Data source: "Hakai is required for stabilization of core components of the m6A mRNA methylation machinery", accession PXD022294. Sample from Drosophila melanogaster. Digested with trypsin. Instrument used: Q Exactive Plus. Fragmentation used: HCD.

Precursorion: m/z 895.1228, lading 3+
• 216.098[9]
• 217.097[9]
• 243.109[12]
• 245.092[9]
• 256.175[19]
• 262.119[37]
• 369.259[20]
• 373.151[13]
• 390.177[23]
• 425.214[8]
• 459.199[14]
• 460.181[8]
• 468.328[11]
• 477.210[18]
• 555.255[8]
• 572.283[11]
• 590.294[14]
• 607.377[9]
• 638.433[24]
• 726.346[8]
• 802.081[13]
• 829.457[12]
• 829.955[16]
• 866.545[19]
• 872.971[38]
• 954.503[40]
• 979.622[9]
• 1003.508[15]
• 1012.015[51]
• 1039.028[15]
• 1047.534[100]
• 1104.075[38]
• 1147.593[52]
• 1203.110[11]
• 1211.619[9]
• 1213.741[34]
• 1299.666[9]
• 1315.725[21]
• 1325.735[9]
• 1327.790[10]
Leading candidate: FNQSLADYSSNENPHIIDGIVLTK[Label:13C(6)15N(2)]
Match probability: 0.99
Monoisotopic mass: 2682.3381 Da | Mass error: +3.2 ppm | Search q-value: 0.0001 | Source protein: Signal recognition particle receptor subunit alpha homolog (SrpRalpha, Q9U5L1) | Protein positions: 543-566 | Organism: Drosophila melanogaster
Ion assignments: 216.098: QS internal | 243.109: NQ internal | 245.092: b2-NH3 | 256.175: y2 | 262.119: b2 | 369.259: y3 | 373.151: b3-NH3 | 390.177: b3 | 459.199: b4-H2O | 460.181: b4-NH3 | 468.328: y4 | 477.210: b4 | 572.283: b5-H2O | 590.294: b5 | 607.377: y11(2+) | 638.433: y6 | 829.457: y15(2+) | 829.955: y15(2+) 13C | 866.545: y8 | 872.971: y16(2+) | 954.503: y17(2+) | 979.622: y9 | 1003.508: y18-NH3(2+) | 1012.015: y18(2+) | 1039.028: y19-NH3(2+) | 1047.534: y19(2+) | 1104.075: y20(2+) | 1147.593: y21(2+) | 1203.110: y22-NH3(2+) | 1211.619: y22(2+) | 1213.741: y11 | 1327.790: y12